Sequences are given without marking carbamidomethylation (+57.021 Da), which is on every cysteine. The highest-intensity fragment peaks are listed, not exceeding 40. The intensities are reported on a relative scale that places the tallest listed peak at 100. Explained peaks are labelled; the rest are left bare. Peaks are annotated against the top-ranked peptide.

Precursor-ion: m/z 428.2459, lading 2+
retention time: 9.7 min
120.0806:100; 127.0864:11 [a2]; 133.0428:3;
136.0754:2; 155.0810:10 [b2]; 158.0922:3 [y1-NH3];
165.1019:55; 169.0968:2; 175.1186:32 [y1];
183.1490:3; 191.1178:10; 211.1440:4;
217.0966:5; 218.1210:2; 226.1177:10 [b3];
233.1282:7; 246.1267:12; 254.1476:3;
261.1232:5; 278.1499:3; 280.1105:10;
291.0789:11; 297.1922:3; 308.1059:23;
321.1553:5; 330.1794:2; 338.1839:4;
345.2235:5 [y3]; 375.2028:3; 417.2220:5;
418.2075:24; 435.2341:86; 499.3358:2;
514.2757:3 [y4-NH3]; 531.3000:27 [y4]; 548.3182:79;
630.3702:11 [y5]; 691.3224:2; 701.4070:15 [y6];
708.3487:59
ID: GPAVWGLR, probability 99%
Precursor mass error: +1.1 ppm | Matched intensity: 19%

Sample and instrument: The protease used was trypsin. Mass spectrometer used: Orbitrap Fusion Lumos.